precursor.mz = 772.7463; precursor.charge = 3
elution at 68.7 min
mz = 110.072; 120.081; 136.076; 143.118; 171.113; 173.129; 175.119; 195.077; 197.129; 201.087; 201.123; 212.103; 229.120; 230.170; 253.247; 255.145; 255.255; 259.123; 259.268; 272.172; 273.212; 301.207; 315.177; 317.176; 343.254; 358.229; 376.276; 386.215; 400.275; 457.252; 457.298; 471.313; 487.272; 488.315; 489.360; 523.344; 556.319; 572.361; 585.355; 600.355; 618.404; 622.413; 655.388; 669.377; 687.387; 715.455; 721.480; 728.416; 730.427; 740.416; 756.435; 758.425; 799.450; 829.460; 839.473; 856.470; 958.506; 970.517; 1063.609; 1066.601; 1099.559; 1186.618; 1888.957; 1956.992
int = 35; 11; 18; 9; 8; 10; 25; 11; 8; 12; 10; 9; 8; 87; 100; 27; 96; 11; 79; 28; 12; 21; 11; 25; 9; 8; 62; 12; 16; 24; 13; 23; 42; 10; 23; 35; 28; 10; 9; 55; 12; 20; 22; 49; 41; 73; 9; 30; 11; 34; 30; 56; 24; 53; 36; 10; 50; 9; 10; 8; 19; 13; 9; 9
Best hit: [TMT6plex]-AGELSAAELENVM[Oxidation]TVVANPR
Certainty: low, 45%
Not ruled out: [TMT6plex]-AGELSAAELDNLM[Oxidation]TVVANPR [low, 45%]
Interpreted peaks (first sequence): 230.170: intact tag | 758.425: b6 | 600.355: b4 | 829.460: b7 | 958.506: b8 | 669.377: b5-H2O | 487.272: b3 | 687.387: b5 | 839.473: y8-CH4SO | 740.416: b6-H2O | 756.435: y7 | 556.319: y5 | 272.172: y2 | 255.145: y2-NH3 | 175.119: y1 | 457.252: y4 | 655.388: y6 | 301.207: b1 | 1099.559: y10-NH3 | 273.212: a1 | 386.215: y3 | 730.427: a6 | 572.361: a4 | 358.229: b2

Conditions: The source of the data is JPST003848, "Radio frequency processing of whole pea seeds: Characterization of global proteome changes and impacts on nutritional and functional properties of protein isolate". The sample derives from Lathyrus oleraceus subsp. oleraceus. Sample details: material: seed protein isolate. Protein digestion was performed with trypsin. Mass spectrometer: Q Exactive.